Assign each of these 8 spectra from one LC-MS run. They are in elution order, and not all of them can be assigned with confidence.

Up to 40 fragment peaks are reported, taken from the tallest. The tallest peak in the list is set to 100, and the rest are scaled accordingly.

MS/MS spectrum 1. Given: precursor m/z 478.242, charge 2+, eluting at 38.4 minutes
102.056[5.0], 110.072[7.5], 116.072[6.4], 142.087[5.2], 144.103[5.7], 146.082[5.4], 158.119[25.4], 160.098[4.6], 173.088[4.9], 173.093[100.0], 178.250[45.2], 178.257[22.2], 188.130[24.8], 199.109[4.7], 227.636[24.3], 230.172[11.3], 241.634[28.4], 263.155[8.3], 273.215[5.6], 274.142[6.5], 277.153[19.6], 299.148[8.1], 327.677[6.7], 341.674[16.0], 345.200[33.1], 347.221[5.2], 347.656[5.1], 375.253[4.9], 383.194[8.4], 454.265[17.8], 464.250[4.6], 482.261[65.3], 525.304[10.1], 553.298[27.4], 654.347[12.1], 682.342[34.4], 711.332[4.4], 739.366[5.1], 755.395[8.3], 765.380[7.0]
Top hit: (tmt)-DHAETPG (95%)
Protein's organism: Desulfitobacterium hafniense
Specificity: one end was not made by the enzyme
Annotated peaks: {"imm(E)": 102.056, "imm(H)": 110.072, "y2": 173.093, "internal-TP": 199.109, "cleaved tag": 230.172, "y3": 274.142, "b4++": 341.674, "b1": 345.200, "b5-H2O++": 383.194, "a2": 454.265, "b2-H2O": 464.250, "b2": 482.261, "a3": 525.304, "b3": 553.298, "a4": 654.347, "b4": 682.342, "b5-H2O": 765.380}

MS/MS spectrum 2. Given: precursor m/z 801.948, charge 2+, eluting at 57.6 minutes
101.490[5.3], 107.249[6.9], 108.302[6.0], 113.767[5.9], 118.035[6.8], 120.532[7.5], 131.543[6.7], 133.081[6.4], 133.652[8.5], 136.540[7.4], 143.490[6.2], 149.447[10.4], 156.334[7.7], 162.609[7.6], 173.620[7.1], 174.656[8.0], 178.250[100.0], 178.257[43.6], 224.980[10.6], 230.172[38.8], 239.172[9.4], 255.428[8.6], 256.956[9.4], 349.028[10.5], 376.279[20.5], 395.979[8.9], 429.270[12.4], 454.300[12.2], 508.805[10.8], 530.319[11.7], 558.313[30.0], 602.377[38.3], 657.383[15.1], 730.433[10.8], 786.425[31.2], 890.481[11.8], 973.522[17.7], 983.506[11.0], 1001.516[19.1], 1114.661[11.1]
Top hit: (tmt)-AQEVESQPEK(tmt) (99%)
Protein's organism: Desulfitobacterium hafniense
Specificity: one end was not made by the enzyme
Annotated peaks: {"cleaved tag": 230.172, "y1": 376.279, "b2": 429.270, "a3": 530.319, "b3": 558.313, "y3": 602.377, "b4": 657.383, "y4": 730.433, "b5": 786.425, "a7": 973.522, "b7-H2O": 983.506, "b7": 1001.516}

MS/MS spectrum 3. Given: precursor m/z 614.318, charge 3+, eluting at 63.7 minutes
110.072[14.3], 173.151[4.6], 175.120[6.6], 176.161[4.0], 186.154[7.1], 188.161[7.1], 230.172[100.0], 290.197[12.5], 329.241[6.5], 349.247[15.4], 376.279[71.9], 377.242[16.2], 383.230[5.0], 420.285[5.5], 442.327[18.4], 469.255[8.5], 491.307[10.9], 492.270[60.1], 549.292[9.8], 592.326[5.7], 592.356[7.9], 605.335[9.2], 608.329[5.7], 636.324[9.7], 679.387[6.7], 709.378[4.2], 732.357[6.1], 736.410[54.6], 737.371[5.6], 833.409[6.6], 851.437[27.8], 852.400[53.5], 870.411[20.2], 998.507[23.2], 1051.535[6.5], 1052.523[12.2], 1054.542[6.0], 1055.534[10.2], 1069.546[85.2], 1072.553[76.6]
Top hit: (tmt)-VLHAN(deam)GDATGEEIER (85%)
Protein's organism: Desulfitobacterium hafniense
Annotated peaks: {"imm(H)": 110.072, "y1": 175.120, "cleaved tag": 230.172, "b3++": 290.197, "b1": 329.241, "b5++": 383.230, "b2": 442.327, "b7++": 469.255, "y6": 732.357, "y7": 833.409}

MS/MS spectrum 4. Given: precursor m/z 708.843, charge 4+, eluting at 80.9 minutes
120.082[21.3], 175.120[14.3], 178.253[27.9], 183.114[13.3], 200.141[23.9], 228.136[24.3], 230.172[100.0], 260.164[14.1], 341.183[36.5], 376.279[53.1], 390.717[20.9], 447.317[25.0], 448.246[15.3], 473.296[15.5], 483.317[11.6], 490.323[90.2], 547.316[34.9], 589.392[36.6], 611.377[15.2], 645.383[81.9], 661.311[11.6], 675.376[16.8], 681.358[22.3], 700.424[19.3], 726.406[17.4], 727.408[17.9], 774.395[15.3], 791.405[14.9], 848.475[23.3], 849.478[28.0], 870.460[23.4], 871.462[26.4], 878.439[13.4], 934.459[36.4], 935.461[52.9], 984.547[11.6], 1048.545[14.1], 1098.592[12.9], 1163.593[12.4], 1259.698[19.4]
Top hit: (tmt)-QHGEVFVTDDGAETDLDLGHYER (60%)
Annotated peaks: {"imm(F)": 120.082, "y1": 175.120, "cleaved tag": 230.172, "b4++": 341.183, "b5++": 390.717, "y5": 661.311, "b4": 681.358, "y6": 774.395}

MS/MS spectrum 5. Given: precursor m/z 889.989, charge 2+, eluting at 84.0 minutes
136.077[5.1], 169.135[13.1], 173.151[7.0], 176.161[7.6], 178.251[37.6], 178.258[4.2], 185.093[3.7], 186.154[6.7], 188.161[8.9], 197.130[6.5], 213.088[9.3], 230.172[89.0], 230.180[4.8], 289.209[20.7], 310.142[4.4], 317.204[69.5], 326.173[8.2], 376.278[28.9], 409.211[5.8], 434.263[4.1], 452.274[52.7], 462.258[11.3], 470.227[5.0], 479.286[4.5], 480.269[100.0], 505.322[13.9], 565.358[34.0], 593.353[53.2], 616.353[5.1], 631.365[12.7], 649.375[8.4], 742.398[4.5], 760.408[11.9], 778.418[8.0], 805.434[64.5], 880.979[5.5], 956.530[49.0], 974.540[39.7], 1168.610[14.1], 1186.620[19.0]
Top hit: no reliable match

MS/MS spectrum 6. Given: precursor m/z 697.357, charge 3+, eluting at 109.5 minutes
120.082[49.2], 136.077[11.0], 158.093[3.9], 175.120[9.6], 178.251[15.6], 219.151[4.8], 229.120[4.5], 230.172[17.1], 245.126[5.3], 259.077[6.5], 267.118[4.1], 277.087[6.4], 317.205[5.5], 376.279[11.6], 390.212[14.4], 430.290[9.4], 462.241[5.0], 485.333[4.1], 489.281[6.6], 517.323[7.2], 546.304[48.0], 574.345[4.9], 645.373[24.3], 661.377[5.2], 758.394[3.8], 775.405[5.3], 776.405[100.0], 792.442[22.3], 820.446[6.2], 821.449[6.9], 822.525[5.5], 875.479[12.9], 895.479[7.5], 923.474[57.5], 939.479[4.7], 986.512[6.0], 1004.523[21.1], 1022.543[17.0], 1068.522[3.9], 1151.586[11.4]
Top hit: (tmt)-SISGSDFVEM(ox)FVGVGASR (99%)
Protein's organism: Desulfitobacterium hafniense
Specificity: one end was not made by the enzyme
Annotated peaks: {"imm(F)": 120.082, "y1-NH3": 158.093, "y1": 175.120, "internal-VE": 229.120, "cleaved tag": 230.172, "y2-NH3": 245.126, "internal-EM(ox)-H2O": 259.077, "internal-EM(ox)": 277.087, "b1": 317.205, "y4": 390.212, "b2": 430.290, "y5": 489.281, "b3": 517.323, "y6": 546.304, "b4": 574.345, "y7": 645.373, "b5": 661.377, "b6-H2O": 758.394, "b6": 776.405, "y8": 792.442, "y9-CH4SO": 875.479, "a7": 895.479, "b7": 923.474, "y9": 939.479, "y10-CH4SO": 1004.523, "b8": 1022.543, "y10": 1068.522, "b9": 1151.586}

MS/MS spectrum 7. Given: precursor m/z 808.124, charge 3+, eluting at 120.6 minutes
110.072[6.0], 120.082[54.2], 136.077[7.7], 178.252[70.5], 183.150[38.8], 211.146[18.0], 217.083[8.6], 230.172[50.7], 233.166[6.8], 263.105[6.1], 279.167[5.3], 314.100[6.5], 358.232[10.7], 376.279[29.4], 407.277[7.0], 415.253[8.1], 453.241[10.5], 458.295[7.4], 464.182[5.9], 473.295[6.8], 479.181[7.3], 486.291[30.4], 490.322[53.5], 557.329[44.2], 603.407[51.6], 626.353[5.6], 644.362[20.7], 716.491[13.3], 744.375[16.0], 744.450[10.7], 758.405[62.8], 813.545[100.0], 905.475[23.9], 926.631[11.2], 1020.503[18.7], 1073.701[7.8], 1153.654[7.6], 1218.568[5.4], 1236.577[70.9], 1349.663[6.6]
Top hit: (tmt)-QGAASNFDTDLFLPIINK(tmt) (99%)
Protein's organism: Desulfitobacterium hafniense
Specificity: one end was not made by the enzyme
Annotated peaks: {"imm(F)": 120.082, "internal-LP-CO": 183.150, "internal-LP": 211.146, "internal-DT": 217.083, "cleaved tag": 230.172, "internal-FD": 263.105, "b1": 358.232, "y1": 376.279, "y5++": 407.277, "b2": 415.253, "a3": 458.295, "internal-SNFD": 464.182, "y2-NH3": 473.295, "internal-FDTD": 479.181, "b3": 486.291, "y2": 490.322, "b4": 557.329, "y3": 603.407, "b5-H2O": 626.353, "b5": 644.362, "y4": 716.491, "b6": 758.405, "y5": 813.545, "b7": 905.475, "y6": 926.631, "b8": 1020.503, "y7": 1073.701, "b10-H2O": 1218.568, "b10": 1236.577, "b11": 1349.663}

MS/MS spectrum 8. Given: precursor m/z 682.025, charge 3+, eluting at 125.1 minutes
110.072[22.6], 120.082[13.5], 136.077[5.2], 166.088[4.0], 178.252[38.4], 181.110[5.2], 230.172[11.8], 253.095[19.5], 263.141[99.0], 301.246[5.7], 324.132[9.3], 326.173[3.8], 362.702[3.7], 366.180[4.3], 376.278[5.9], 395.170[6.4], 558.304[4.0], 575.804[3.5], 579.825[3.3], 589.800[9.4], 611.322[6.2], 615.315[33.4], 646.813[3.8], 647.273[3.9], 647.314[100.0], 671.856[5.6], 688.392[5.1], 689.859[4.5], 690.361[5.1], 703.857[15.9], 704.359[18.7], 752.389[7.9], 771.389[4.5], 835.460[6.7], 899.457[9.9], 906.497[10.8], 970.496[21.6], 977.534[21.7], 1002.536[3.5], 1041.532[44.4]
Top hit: (tmt)-VM(ox)EFFAAHDIYVIPF (99%)
Protein's organism: Desulfitobacterium hafniense
Specificity: one end was not made by the enzyme
Annotated peaks: {"imm(H)": 110.072, "imm(F)": 120.082, "imm(Y)": 136.077, "y1": 166.088, "cleaved tag": 230.172, "internal-HD": 253.095, "y2": 263.141, "a1": 301.246, "internal-AHD": 324.132, "internal-FFA": 366.180, "internal-AAHD": 395.170, "b8++": 589.800, "b9++": 647.314, "b4-CH4SO": 688.392, "b10++": 703.857, "b10++ iso1": 704.359, "b4": 752.389, "b5-CH4SO": 835.460, "b5": 899.457, "b6-CH4SO": 906.497, "b6": 970.496, "b7-CH4SO": 977.534, "b7": 1041.532}

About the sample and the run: Taxonomy: Desulfitobacterium hafniense DCB-2. Experimental condition: strain: DCB-2; material: cells; extract: OFF-Gel peptide fraction; fraction: 01. Digested with trypsin. The measurements used Orbitrap Fusion Lumos as the mass spectrometer and HCD for fragmentation.